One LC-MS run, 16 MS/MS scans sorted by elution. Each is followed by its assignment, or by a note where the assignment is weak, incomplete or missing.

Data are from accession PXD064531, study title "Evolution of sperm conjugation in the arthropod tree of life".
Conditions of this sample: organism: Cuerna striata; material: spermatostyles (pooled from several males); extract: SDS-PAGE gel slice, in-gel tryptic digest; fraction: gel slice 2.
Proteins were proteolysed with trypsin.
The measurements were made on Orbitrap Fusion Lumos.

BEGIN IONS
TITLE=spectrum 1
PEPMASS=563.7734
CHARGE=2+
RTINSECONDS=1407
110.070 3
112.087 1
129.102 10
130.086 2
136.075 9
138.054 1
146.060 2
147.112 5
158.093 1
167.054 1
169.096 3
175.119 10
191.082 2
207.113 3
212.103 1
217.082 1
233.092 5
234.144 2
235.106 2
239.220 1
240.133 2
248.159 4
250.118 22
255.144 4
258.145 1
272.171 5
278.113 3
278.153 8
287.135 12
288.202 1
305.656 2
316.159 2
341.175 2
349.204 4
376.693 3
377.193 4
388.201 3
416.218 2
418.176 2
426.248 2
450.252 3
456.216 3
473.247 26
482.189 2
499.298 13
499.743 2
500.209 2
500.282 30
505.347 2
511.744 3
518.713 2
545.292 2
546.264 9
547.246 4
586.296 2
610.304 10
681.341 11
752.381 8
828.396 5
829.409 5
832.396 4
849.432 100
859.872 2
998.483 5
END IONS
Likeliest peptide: NYPAAHPNSR - 99%
Mods: none
Calculated mass: 1125.5316 Da
Bonds covered: 6 of 9
Specificity: one end was not made by the enzyme
Fragment annotation:
  110.070 H immonium
  112.087 R-NH3 immonium
  136.075 Y immonium
  158.093 y1-NH3
  169.096 int PA
  175.119 y1
  212.103 int PN
  240.133 int PAA
  250.118 a2
  278.113 b2
  305.656 y5^2+
  341.175 y6^2+
  376.693 y7^2+
  377.193 int PAAH
  416.218 y8-H2O^2+
  456.216 y4-NH3
  473.247 y4
  500.209 b5-NH3
  610.304 y5
  681.341 y6
  752.381 y7
  849.432 y8

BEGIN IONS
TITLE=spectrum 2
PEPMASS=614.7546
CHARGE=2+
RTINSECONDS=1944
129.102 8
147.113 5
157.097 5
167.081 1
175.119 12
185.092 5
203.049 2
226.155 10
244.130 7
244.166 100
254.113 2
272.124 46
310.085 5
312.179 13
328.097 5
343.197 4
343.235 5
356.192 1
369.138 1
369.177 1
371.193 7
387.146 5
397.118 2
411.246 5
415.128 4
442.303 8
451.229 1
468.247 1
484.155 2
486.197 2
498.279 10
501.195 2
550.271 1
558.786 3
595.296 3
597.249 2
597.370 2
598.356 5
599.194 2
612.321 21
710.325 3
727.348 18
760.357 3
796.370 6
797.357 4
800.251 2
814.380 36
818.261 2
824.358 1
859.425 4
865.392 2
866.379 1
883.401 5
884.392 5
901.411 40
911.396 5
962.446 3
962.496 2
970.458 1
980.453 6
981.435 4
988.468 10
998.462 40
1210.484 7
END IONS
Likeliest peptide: C[Pyro-carbamidomethyl]SPSSDNSVHR - 75%
Fragment annotation:
  157.097 int SP-CO
  167.081 int SP-H2O
  175.119 y1
  185.092 int SP
  203.049 a2
  254.113 int SPS-H2O
  272.124 int SPS
  310.085 b3-H2O
  312.179 y2
  328.097 b3
  397.118 b4-H2O
  411.246 y3
  415.128 b4
  498.279 y4
  501.195 int PSSDN
  595.296 y5-NH3
  612.321 y5
  710.325 y6-NH3
  727.348 y6
  796.370 y7-H2O
  797.357 y7-NH3
  800.251 b8-H2O
  814.380 y7
  818.261 b8
  883.401 y8-H2O
  884.392 y8-NH3
  901.411 y8
  980.453 y9-H2O
  981.435 y9-NH3
  998.462 y9

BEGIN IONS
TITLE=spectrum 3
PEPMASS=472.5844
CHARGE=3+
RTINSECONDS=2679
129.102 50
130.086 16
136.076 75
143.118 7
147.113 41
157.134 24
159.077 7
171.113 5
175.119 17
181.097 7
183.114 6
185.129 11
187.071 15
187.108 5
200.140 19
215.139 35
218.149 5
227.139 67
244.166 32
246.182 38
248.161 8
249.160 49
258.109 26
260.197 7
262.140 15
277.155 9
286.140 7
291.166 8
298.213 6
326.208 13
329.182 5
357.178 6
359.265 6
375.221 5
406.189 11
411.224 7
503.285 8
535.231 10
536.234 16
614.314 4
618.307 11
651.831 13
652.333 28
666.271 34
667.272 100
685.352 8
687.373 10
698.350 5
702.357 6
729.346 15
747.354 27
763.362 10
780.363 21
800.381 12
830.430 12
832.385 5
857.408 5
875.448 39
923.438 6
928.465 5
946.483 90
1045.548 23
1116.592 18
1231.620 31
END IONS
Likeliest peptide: not identified

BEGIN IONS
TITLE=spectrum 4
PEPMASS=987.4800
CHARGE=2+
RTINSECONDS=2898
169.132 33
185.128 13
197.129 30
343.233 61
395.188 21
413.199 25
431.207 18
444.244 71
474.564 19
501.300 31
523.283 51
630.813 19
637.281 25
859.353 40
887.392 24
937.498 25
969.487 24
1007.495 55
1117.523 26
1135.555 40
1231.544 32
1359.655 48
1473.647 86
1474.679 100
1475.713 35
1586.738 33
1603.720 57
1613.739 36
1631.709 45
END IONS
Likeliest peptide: IADTVDSHQAQAVDGTPVK, carrying a sodium ion in place of a proton (+21.982 Da) at an undetermined site - 40%
Fragment annotation:
  169.132 int PV-CO
  185.128 b2
  197.129 int PV
  343.233 y3
  501.300 y5
  1007.495 y10
  1135.555 y11
  1359.655 y13
  1473.647 b14
  1474.679 y14
  1603.720 a16
  1613.739 b16-H2O
  1631.709 b16

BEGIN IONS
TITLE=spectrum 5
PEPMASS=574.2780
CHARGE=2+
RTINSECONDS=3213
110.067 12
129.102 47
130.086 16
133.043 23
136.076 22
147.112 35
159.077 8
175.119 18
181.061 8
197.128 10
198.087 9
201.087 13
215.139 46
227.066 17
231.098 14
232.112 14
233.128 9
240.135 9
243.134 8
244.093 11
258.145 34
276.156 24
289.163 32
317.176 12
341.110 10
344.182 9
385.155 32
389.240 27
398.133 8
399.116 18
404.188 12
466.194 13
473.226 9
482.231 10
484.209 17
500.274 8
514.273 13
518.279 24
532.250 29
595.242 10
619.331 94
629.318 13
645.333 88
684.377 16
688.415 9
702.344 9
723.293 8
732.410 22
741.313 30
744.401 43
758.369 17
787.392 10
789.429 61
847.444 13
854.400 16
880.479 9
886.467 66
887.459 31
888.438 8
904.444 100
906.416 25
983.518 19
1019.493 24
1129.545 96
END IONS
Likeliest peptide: EIC[Carbamidomethyl]VLQDNR as its M+1 isotope - 90%
Mods: carbamidomethylation on C3
Calculated mass: 1145.5499 Da
Bonds covered: 7 of 8
Fragment annotation:
  133.043 C(cam) immonium
  175.119 y1
  215.139 a2
  243.134 b2
  289.163 y2
  385.155 b3-H2O
  404.188 y3
  532.250 y4
  645.333 y5
  744.401 y6
  904.444 y7

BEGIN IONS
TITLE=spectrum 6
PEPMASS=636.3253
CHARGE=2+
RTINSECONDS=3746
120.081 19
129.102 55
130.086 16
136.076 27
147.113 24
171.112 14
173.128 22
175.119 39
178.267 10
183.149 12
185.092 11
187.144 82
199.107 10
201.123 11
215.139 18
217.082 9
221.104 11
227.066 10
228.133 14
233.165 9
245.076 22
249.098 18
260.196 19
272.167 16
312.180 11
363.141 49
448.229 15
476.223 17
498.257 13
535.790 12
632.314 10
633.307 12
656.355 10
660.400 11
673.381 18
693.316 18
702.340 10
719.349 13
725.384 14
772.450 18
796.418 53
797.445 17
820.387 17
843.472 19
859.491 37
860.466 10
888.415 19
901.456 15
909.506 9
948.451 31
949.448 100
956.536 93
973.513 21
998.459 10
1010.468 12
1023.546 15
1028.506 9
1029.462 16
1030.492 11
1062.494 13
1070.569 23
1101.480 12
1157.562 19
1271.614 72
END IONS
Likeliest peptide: EDAPSVQDAVLK - 90%
Mods: none
Calculated mass: 1270.6405 Da
Bonds covered: 7 of 11
Fragment annotation:
  129.102 y1-H2O
  130.086 y1-NH3
  147.113 y1
  217.082 a2
  227.066 b2-H2O
  245.076 b2
  260.196 y2
  656.355 y6-NH3
  673.381 y6
  772.450 y7
  859.491 y8
  956.536 y9

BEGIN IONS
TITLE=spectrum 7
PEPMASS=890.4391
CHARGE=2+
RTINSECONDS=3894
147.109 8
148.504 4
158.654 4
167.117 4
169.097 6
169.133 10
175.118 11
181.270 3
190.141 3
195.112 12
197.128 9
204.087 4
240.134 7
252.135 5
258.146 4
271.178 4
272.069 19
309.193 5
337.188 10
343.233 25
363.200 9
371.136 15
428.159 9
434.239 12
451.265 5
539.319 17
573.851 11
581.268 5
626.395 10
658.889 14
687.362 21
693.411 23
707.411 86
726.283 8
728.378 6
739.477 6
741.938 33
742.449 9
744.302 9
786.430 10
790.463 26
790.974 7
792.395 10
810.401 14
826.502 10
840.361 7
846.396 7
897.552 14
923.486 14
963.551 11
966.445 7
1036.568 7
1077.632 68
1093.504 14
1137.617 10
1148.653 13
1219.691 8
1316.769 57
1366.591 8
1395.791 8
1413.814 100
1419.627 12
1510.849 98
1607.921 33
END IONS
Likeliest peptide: C[Carbamidomethyl]Q[Ammonia-loss]VGSQTLHVGESAPVK - 75%
Fragment annotation:
  147.109 y1
  272.069 b2
  343.233 y3
  371.136 b3
  428.159 b4
  687.362 y7
  726.283 b7-H2O
  744.302 b7
  786.430 y8
  840.361 b8-NH3
  923.486 y9
  1036.568 y10
  1093.504 b10
  1137.617 y11
  1366.591 b13
  1419.627 b14-H2O

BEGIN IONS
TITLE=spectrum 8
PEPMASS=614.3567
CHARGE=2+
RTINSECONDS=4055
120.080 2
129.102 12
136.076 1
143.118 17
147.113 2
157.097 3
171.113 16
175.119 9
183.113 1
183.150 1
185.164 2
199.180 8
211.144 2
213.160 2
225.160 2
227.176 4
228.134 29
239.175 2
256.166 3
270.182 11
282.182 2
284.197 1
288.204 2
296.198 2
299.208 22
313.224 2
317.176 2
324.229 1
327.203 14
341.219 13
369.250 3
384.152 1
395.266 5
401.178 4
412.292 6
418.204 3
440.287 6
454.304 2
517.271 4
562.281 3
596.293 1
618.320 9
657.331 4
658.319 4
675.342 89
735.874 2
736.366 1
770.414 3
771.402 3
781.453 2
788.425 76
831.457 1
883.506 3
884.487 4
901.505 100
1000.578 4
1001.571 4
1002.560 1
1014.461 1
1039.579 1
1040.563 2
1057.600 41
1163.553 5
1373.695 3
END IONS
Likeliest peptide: no peptide assigned

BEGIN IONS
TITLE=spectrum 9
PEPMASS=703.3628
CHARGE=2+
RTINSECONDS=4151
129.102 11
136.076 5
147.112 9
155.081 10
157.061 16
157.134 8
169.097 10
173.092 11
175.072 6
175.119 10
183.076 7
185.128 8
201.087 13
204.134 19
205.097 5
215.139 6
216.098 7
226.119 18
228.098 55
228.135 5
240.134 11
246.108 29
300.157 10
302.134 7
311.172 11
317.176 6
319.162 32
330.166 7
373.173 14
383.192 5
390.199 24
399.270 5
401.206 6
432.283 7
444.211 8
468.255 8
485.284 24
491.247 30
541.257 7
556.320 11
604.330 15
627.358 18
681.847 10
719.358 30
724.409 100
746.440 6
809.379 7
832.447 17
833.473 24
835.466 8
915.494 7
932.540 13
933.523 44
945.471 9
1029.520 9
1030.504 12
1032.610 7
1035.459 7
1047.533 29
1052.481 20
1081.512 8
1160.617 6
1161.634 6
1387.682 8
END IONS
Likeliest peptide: SSALNTLDITAN[Deamidated]GK - 99%
Mods: deamidation on N12
Calculated mass: 1404.7096 Da
Bonds covered: 11 of 13
Fragment annotation:
  129.102 y1-H2O
  147.112 y1
  157.061 b2-H2O
  175.072 b2
  204.134 y2
  228.098 b3-H2O
  246.108 b3
  302.134 y3-NH3
  319.162 y3
  330.166 int TLD
  373.173 y4-NH3
  390.199 y4
  401.206 int DITA
  444.211 int NTLD
  491.247 y5
  604.330 y6
  719.358 y7
  832.447 y8
  1029.520 y10-H2O
  1030.504 y10-NH3
  1047.533 y10
  1160.617 y11

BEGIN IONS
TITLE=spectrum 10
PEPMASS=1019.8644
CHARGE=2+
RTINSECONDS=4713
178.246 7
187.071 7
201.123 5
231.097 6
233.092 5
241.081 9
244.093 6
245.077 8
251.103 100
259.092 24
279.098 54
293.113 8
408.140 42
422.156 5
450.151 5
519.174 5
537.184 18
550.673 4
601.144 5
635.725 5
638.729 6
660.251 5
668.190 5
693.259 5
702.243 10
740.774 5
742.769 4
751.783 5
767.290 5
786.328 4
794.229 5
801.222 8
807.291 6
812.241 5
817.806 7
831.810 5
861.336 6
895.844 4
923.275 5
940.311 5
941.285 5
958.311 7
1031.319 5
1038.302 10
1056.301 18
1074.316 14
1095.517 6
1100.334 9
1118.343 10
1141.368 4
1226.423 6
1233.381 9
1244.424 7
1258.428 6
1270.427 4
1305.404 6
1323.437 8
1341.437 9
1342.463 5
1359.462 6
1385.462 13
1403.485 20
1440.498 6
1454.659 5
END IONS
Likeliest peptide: DYEEVGLDSTEAEGEGGED + a calcium ion in place of two protons (+37.947 Da) (site open) - 90%
Fragment annotation:
  187.071 int EG
  231.097 int TE
  241.081 int EE-H2O
  244.093 int GGE
  245.077 y2-H2O
  251.103 a2
  259.092 int EE
  279.098 b2
  293.113 int YE
  408.140 b3
  422.156 int YEE
  519.174 b4-H2O
  537.184 b4
  601.144 y6
  801.222 y8
  1031.319 y10
  1100.334 y11-H2O
  1118.343 y11
  1233.381 y12
  1385.462 y14-H2O
  1403.485 y14

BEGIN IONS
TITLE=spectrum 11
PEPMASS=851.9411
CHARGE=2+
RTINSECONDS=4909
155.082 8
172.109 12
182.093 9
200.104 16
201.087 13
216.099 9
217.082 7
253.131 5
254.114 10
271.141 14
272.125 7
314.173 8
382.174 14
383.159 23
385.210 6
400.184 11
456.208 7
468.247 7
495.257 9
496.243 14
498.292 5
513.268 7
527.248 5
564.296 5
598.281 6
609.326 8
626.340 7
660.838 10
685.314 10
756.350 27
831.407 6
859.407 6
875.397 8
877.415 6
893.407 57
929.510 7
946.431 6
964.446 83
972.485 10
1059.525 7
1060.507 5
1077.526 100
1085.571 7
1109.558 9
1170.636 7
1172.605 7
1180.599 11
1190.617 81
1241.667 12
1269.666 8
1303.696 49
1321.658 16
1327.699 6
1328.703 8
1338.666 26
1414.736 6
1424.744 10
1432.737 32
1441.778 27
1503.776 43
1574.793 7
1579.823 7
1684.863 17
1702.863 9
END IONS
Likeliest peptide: no peptide assigned

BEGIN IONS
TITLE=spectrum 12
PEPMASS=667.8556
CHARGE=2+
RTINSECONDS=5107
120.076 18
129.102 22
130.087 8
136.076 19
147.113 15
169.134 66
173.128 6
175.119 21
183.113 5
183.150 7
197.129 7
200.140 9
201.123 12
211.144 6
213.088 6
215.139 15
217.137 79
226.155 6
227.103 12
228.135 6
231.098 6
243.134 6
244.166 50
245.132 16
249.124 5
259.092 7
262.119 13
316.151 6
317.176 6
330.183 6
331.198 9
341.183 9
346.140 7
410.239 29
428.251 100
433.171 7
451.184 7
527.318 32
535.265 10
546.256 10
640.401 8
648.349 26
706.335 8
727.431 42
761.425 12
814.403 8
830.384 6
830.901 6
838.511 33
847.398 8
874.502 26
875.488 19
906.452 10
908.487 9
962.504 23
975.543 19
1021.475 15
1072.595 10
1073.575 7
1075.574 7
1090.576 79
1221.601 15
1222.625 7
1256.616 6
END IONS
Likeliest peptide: IMN[Deamidated]TFSIVPSPK - 99%
Mods: deamidation on N3
Calculated mass: 1333.6952 Da
Bonds covered: 10 of 11
Fragment annotation:
  129.102 y1-H2O
  130.087 y1-NH3
  147.113 y1
  169.134 int VP-CO
  173.128 int SI-CO
  183.113 int SI-H2O
  197.129 int VP
  201.123 int SI
  217.137 a2
  226.155 y2-H2O
  244.166 y2
  245.132 b2
  249.124 int TF
  331.198 y3
  410.239 y4-H2O
  428.251 y4
  451.184 int N[Deamidated]TFS
  527.318 y5
  640.401 y6
  727.431 y7
  874.502 y8
  975.543 y9
  1090.576 y10

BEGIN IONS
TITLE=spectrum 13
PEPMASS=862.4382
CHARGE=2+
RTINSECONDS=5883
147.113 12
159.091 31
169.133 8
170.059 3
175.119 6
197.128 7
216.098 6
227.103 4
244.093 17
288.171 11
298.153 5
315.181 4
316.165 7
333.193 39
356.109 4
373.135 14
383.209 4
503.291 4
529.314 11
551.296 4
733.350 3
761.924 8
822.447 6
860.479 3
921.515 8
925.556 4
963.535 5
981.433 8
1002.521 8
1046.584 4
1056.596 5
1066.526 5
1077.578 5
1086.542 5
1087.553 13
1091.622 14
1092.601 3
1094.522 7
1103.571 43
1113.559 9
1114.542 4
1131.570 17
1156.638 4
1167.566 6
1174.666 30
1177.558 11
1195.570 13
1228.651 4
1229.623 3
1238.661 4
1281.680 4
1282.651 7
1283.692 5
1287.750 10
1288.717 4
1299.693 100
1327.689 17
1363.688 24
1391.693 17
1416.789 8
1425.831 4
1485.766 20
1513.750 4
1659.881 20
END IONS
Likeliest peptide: none found

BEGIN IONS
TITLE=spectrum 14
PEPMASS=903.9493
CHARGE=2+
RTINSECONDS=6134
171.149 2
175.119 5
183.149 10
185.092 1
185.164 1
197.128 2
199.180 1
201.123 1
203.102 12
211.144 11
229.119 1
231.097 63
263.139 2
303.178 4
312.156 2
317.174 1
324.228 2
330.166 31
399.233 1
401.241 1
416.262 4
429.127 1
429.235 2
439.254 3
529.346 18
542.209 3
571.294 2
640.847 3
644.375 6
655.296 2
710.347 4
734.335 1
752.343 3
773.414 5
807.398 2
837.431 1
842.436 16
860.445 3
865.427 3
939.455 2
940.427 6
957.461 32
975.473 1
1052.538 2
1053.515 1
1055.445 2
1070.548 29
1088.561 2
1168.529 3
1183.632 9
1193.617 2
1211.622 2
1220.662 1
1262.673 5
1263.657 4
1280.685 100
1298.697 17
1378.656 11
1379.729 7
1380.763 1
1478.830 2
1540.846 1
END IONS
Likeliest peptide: TEVVPLIDS[Phospho]EDLIQR - 99%
Mods: phosphorylation on S9
Calculated mass: 1805.8812 Da
Bonds covered: 11 of 14
Fragment annotation:
  175.119 y1
  183.149 int PL-CO
  197.128 int VP
  201.123 int EV-CO
  203.102 a2
  211.144 int PL
  229.119 int EV
  231.097 b2
  303.178 y2
  312.156 b3-H2O
  324.228 int PLI
  330.166 b3
  399.233 y3-NH3
  401.241 a4
  416.262 y3
  429.235 b4
  439.254 int PLID
  529.346 y4
  640.847 y11-H3PO4^2+
  644.375 y5
  773.414 y6
  842.436 y7-H3PO4
  957.461 y8-H3PO4
  1055.445 y8
  1070.548 y9-H3PO4
  1168.529 y9
  1183.632 y10-H3PO4
  1280.685 y11-H3PO4
  1378.656 y11
  1478.830 y13-H3PO4

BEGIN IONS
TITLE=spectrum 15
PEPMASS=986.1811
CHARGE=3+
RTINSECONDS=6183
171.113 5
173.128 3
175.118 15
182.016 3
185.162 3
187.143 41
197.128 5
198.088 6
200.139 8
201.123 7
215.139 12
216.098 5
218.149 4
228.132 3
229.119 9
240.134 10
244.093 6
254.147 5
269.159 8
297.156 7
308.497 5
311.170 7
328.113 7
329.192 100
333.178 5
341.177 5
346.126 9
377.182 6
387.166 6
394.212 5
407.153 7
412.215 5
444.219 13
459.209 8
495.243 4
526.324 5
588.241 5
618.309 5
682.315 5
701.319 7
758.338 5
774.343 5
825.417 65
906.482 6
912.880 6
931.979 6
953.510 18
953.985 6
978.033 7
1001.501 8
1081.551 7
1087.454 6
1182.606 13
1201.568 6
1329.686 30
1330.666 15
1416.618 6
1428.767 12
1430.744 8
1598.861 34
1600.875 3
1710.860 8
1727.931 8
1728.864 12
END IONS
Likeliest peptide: TLGGTVEDTELIEGLVFTQKPANVN[Deamidated]GPR - 90%
Mods: deamidation on N25
Calculated mass: 2955.5189 Da
Bonds covered: 10 of 27
Fragment annotation:
  171.113 int LG
  173.128 int TV-CO
  175.118 y1
  187.143 a2
  197.128 b2-H2O
  198.088 int GGT-H2O
  201.123 int TV
  215.139 b2
  216.098 int GGT
  228.132 int LGG
  229.119 int VE
  254.147 b3-H2O
  311.170 b4-H2O
  328.113 int EDT-H2O
  329.192 y3
  346.126 int EDT
  377.182 int FTQ
  412.215 b5-H2O
  444.219 y4
  459.209 int DTEL
  825.417 y8
  953.510 y9
  1182.606 y11
  1329.686 y12
  1428.767 y13
  1598.861 y15
  1710.860 y16-NH3

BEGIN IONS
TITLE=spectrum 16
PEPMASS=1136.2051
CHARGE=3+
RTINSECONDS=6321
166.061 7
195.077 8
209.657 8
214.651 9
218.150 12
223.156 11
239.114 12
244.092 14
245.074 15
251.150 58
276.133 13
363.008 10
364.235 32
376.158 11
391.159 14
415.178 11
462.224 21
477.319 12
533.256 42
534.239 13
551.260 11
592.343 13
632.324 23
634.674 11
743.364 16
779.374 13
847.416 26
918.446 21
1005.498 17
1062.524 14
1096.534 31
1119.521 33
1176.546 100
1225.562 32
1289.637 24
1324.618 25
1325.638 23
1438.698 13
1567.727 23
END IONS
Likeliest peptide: no peptide assigned